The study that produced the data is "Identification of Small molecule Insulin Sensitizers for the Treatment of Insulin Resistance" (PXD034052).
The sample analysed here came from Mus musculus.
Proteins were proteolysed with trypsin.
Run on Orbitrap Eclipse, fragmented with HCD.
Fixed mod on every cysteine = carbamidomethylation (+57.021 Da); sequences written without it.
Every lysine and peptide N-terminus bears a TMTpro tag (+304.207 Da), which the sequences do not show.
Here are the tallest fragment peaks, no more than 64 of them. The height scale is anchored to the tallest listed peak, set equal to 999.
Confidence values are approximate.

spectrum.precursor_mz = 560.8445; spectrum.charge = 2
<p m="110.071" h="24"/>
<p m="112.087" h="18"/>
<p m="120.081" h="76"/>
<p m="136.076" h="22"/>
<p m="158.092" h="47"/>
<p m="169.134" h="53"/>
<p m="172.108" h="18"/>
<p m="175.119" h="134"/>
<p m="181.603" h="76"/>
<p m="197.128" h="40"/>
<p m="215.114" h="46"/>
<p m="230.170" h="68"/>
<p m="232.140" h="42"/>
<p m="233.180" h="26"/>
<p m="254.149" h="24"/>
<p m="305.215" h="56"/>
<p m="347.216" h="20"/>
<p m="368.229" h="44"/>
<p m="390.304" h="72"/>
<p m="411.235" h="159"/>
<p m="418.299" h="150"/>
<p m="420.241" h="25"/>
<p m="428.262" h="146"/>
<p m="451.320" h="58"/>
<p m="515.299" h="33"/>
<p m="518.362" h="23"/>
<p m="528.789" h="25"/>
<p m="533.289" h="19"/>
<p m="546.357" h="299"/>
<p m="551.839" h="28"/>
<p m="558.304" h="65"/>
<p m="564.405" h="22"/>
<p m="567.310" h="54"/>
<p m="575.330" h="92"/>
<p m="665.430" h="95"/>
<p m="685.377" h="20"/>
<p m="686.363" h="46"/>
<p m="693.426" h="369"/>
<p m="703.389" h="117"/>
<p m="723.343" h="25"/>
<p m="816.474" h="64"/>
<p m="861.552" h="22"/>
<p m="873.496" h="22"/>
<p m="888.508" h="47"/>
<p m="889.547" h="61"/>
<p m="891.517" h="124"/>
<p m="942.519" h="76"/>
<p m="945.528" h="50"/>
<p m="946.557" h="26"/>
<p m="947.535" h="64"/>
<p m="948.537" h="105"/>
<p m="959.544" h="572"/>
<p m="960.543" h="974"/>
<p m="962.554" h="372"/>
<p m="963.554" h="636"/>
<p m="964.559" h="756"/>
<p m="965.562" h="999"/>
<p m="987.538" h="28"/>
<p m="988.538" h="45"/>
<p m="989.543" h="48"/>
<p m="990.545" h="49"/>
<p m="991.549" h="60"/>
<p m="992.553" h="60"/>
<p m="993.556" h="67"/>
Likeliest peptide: LQFPVGR, 99%
Mods: only the fixed ones | Calculated mass: 1119.6725 Da | Precursor error: +1.7 ppm | Matched intensity: 27% | Backbone bonds with an ion: 5 of 6 | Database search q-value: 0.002 | Neutral mass: 1119.674 Da | Residues whose order the peaks leave open: P4-V5
What each peak is: [(175.119, "y1"), (232.140, "y2"), (428.262, "y4"), (575.330, "y5"), (703.389, "y6"), (418.299, "b1"), (546.357, "b2"), (693.426, "b3"), (889.547, "b5"), (158.092, "y1-17"), (215.114, "y2-17"), (411.235, "y4-17"), (558.304, "y5-17"), (686.363, "y6-17"), (390.304, "a1"), (518.362, "a2"), (665.430, "a3"), (861.552, "a5"), (551.839, "parent-18(2+)"), (254.149, "PVG internal"), (112.087, "R-17 immonium"), (120.081, "F immonium"), (305.215, "whole tag")]